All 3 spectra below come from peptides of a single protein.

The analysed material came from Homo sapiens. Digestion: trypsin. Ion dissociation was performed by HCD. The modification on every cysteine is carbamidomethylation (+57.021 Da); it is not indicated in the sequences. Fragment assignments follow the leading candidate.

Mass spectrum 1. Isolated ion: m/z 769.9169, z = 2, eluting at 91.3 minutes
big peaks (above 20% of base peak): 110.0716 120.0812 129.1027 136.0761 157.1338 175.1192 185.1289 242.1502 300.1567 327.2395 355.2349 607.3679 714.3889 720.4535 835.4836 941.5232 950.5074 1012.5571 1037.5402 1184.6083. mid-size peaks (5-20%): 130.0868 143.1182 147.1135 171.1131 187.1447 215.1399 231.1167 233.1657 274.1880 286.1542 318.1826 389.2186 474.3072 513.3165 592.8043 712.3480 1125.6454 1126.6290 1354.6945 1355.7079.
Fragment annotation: 175.1192 -> y1 +R | 274.1880 -> y2 +V | 607.3679 -> y5 +PHV | 720.4535 -> y6 +I | 835.4836 -> y7 +D | 950.5074 -> y8 +N[Deamidated] | 1037.5402 -> y9 +S | 1184.6083 -> y10 +F | 592.8043 -> y10(2+) | 185.1289 -> b2 +AL | 242.1502 -> b3 +G | 355.2349 -> b4 +L | 157.1338 -> a2 | 327.2395 -> a4 | 143.1182 -> internal-LG-CO | 171.1131 -> internal-LG | 318.1826 -> internal-GLF | 110.0716 -> imm. H | 120.0812 -> imm. F
Sequences that fit:
1) ALGLFSN[Deamidated]DIPHVVR [high]

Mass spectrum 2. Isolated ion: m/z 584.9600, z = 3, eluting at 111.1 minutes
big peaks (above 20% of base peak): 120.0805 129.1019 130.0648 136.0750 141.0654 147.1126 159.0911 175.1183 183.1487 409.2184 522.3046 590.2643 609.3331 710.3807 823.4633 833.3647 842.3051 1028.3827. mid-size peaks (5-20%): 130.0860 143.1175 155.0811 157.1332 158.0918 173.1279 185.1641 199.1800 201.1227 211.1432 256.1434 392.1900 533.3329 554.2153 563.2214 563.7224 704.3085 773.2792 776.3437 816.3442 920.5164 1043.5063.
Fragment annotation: 175.1183 -> y1 +R | 409.2184 -> y3 +SF | 522.3046 -> y4 +I | 609.3331 -> y5 +S | 710.3807 -> y6 +T | 823.4633 -> y7 +I | 920.5164 -> y8 +P | 590.2643 -> b4 | 776.3437 -> b5 +W | 833.3647 -> b6 +G | 1043.5063 -> b8 +PI | 158.0918 -> y1-NH3 | 392.1900 -> y3-NH3 | 816.3442 -> b6-NH3 | 155.0811 -> internal-GP | 173.1279 -> internal-SI-CO | 183.1487 -> internal-PI-CO | 201.1227 -> internal-SI | 211.1432 -> internal-PI | 120.0805 -> imm. F | 159.0911 -> imm. W
Sequences that fit:
1) [Carbamyl]-FRQDWGPITSISFR [high]

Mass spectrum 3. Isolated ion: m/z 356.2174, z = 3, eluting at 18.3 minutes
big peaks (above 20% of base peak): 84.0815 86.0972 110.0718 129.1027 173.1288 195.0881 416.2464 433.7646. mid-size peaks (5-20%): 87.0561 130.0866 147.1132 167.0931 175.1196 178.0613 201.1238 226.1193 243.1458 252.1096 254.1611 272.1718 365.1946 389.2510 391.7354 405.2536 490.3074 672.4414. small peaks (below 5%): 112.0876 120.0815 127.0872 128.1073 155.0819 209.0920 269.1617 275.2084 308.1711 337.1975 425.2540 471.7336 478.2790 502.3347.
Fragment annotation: 147.1132 -> y1 +K | 275.2084 -> y2 +K | 389.2510 -> y3 +N | 502.3347 -> y4 +I | 672.4414 -> y6 +GL | 405.2536 -> y7(2+) +H | 433.7646 -> y8(2+) +G | 490.3074 -> y9(2+) +L | 201.1238 -> b2 +SL | 129.1027 -> y1-H2O | 130.0866 -> y1-NH3 | 425.2540 -> y8-NH3(2+) | 173.1288 -> a2 | 167.0931 -> internal-GH-CO | 195.0881 -> internal-GH | 243.1458 -> internal-NK | 252.1096 -> internal-GHG | 308.1711 -> internal-LGH | 365.1946 -> internal-LGHG | 84.0815 -> imm. K-NH3 | 86.0972 -> imm. L/I | 87.0561 -> imm. N | 110.0718 -> imm. H
Sequences that fit:
1) SLGHGLINKK [very high]

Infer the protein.
WD repeat-containing protein 36 (WDR36, Q8NI36).

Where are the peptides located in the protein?
ALGLFSNDIPHVVR (19-32), FRQDWGPITSISFR (229-242), SLGHGLINKK (361-370).

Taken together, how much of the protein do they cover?
They cover 38 of 895 residues (4%).